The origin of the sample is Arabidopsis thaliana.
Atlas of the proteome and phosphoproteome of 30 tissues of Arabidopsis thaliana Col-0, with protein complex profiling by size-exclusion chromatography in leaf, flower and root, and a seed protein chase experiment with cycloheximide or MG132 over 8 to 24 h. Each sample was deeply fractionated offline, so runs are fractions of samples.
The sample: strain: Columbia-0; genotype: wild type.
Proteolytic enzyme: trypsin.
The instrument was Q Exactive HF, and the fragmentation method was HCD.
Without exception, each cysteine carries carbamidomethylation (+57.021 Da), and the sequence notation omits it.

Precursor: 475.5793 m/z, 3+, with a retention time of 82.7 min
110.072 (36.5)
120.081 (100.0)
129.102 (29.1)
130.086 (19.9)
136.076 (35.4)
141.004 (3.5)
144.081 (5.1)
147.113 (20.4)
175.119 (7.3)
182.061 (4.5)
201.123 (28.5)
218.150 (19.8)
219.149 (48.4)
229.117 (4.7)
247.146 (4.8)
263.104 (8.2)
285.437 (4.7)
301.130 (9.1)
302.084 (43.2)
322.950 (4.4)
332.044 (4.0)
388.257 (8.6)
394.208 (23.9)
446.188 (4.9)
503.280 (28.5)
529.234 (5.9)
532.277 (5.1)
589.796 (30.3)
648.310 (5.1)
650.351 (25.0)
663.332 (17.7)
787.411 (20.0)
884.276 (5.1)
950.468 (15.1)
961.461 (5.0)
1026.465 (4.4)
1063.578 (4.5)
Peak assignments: 120.081 [imm. F], 219.149 [a2], 110.072 [imm. H], 136.076 [imm. Y], 589.796 [y10^2], 129.102 [y1-H2O], 201.123 [y2-NH3], 503.280 [y5], 650.351 [y6], 394.208 [y7^2], 147.113 [y1], 787.411 [y7], 130.086 [y1-NH3], 218.150 [y2], 663.332 [y11^2], 950.468 [y8], 301.130 [int. YH], 388.257 [y4], 263.104 [int. FD], 532.277 [y9^2], 247.146 [b2], 229.117 [int. DI]
ID: VFDIYHFN[Deamidated]GIAK (confidence 99%)
Calculated monoisotopic mass: 1423.7136 Da
Intensity explained: 83%
Bond coverage: 10 of 11
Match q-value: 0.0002
Measured neutral mass: 1423.716 Da
Order taken from the database: G9-I10